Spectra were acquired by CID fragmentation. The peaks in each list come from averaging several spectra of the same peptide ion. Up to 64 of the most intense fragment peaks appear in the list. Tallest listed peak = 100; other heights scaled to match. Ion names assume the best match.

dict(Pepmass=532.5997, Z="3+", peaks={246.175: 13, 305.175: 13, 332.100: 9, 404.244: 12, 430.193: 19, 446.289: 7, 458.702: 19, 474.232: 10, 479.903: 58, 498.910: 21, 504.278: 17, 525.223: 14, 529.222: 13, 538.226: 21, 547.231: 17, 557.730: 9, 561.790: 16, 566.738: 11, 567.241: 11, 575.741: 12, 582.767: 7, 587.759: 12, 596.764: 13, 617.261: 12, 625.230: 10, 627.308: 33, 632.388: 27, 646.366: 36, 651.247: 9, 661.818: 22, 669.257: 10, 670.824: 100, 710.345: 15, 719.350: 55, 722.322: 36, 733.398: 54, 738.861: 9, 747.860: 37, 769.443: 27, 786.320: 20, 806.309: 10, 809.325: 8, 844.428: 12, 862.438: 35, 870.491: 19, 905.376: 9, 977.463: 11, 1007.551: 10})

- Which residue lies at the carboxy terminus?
  Lysine [K].

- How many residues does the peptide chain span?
  Number of residues: 15.

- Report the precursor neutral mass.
  By the relation M = (m/z − 1.00728) × 3, M is 1594.777 Da.

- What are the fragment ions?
  - y2 +VK, 246.175
- y4 +TV, 446.289
- y6 +VS, 632.388
- y7 +H, 769.443
- y8 +T, 870.491
- y9 +H, 1007.551
- y9 2+, 504.278
- y10 2+ +D, 561.790
- y11 2+ +M, 627.308
- y12 2+ +S, 670.824
- y13 2+ +P, 719.350
- y13 3+, 479.903
- y14 2+ +G, 747.860
- y14 3+, 498.910
- b11 2+, 575.741
- y12-H2O 2+, 661.818
- y13-H2O 2+, 710.345
- y14-H2O 2+, 738.861
- b11-H2O 2+, 566.738
- b12-H2O 2+, 617.261
- internal-PSMDHT, 669.257
- b11-H2O 2+ isotope, 567.241

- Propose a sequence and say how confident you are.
  TGPSMDHTHVSTVVK
Estimated confidence: 0.99
Other contenders: none close